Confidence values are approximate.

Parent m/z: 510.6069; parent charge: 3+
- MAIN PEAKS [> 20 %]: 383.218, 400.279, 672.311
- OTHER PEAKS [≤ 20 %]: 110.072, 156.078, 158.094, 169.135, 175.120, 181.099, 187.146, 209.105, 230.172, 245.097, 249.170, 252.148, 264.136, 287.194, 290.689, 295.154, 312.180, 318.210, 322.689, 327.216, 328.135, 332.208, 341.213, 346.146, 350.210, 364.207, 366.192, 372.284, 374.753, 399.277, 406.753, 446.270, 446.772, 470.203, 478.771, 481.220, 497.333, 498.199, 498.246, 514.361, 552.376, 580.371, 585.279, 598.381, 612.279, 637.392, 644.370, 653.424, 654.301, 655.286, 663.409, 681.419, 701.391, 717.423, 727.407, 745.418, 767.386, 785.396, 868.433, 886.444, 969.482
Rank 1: (+229.16)-GIPM(+15.99)TLSSDAHR - high, 99%
Monoisotopic mass: 1528.7871 Da
Matched intensity: 79%
Bond coverage: 11 of 11
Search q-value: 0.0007
Taxon: Desulfitobacterium hafniense
Neutral mass: 1528.799 Da
Order not shown by the fragments: none
Identified fragments:
110.072 → immonium H
158.094 → y1-NH3
175.120 → y1
209.105 → int(AH)
230.172 → whole tag
245.097 → int(PM(+15.99))
287.194 → b1
295.154 → y2-NH3
312.180 → y2
328.135 → int(PM(+15.99)T-H2O)
346.146 → int(PM(+15.99)T)
366.192 → y3-NH3
372.284 → a2
383.218 → y3
400.279 → b2
481.220 → y4-NH3
497.333 → b3
498.246 → y4
580.371 → b4-CH4SO
585.279 → y5
644.370 → b4
654.301 → y6-H2O
655.286 → y6-NH3
672.311 → y6
681.419 → b5-CH4SO
717.423 → a5
727.407 → b5-H2O
745.418 → b5
767.386 → y7-H2O
785.396 → y7
868.433 → y8-H2O
886.444 → y8
969.482 → y9-CH4SO

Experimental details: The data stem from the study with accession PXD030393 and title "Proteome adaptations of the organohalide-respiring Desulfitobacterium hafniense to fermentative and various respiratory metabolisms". Taxon: Desulfitobacterium hafniense DCB-2. Experimental condition: strain: DCB-2; material: cells; extract: OFF-Gel peptide fraction; fraction: 10. Protease used: trypsin. Spectra were acquired by HCD fragmentation; the instrument was Orbitrap Fusion Lumos.